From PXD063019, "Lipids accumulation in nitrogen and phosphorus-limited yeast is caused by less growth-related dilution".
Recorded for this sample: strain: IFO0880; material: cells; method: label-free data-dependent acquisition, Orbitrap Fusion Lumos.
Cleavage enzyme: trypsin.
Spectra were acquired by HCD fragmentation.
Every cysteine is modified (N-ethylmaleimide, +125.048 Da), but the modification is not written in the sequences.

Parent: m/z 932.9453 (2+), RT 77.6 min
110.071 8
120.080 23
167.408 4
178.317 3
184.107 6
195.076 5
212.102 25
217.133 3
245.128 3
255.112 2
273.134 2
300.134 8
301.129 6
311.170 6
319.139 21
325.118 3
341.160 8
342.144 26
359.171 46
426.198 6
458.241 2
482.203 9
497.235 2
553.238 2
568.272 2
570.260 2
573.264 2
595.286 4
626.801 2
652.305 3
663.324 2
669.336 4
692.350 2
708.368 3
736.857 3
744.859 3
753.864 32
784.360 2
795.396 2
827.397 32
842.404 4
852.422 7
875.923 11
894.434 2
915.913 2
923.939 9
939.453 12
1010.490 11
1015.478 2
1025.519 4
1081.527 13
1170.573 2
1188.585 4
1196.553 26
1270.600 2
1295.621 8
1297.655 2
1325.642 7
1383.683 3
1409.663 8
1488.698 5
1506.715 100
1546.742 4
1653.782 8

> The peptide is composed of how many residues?
Length: 17 residues.

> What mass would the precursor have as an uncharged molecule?
Applying (m/z − 1.00728) × 2 yields 1863.876 Da.

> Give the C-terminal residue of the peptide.
Tyrosine (Y).

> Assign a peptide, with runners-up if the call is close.
NPFPNVDAASGSLLYHY [confident]

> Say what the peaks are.
110.071: H immonium; 120.080: F immonium; 184.107: a2; 195.076: b2-17; 212.102: b2; 217.133: internal PF-28; 245.128: internal PF; 301.129: y2-18; 311.170: internal PNV; 319.139: y2; 341.160: b3-18; 342.144: b3-17; 359.171: b3; 426.198: internal PNVD; 458.241: internal FPNV; 482.203: y3; 497.235: internal PNVDA; 553.238: b5-17; 568.272: internal PNVDAA; 570.260: b5; 595.286: y4; 652.305: b6-17; 669.336: b6; 708.368: y5; 744.859: y14-18(2+); 753.864: y14(2+); 784.360: b7; 795.396: y6; 827.397: y15(2+); 842.404: b16(2+); 852.422: y7; 875.923: y16(2+); 923.939: p-18(2+); 939.453: y8; 1010.490: y9; 1081.527: y10; 1196.553: y11; 1270.600: b13; 1295.621: y12; 1383.683: b14; 1409.663: y13; 1488.698: y14-18; 1506.715: y14; 1546.742: b15; 1653.782: y15